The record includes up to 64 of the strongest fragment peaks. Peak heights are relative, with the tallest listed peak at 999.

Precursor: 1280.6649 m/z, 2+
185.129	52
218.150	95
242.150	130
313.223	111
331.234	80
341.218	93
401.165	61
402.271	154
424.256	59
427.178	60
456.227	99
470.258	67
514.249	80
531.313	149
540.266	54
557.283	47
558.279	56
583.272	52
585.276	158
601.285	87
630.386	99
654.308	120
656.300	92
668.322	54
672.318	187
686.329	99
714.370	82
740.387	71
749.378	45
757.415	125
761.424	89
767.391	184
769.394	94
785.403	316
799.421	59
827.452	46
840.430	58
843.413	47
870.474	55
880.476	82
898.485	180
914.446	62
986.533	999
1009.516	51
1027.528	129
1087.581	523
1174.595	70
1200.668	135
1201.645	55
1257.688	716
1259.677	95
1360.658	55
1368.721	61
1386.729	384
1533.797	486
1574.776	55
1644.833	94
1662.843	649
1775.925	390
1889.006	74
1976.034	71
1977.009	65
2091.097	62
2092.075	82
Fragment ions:
185.129,b2
218.150,y2
242.150,b3
313.223,y3-H2O
331.234,y3
341.218,b4
401.165,GVED internal
402.271,y4
456.227,PQMV internal
470.258,b5
531.313,y5
630.386,y6
654.308,b7-H2O
672.318,b7
761.424,y7
785.403,b8
880.476,b9-H2O
898.485,b9
986.533,y9
1009.516,b10-H2O
1027.528,b10
1087.581,y10
1174.595,b11
1200.668,y11
1257.688,y12
1360.658,b13
1368.721,y13-H2O
1386.729,y13
1533.797,y14
1574.776,b15
1644.833,y15-H2O
1662.843,y15
1775.925,y16
1889.006,y17
1976.034,y18
Candidate peptides:
1. ALGVEDSLIEFEGLTPQMVEALAK	very strong, 99%
Elemental formula: C114H186N26O38S | Calculated mass: 2559.3142 Da | Precursor error: +0.4 ppm | Matched intensity: 76% | Protein match: Transcription termination/antitermination protein NusA (nusA, A1B585) | Position in protein: 455-478 | Organism: Paracoccus denitrificans | Observed mass: 2559.315 Da | Residues whose order the peaks leave open: A1-L2, P16-Q17, A23-K24

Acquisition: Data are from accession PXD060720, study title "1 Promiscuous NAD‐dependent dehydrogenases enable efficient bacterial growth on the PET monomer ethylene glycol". The analysed material came from Paracoccus denitrificans SD1. Sample details: material: cells. Digest: trypsin. The measurements used Orbitrap Exploris 480 as the mass spectrometer and HCD for fragmentation.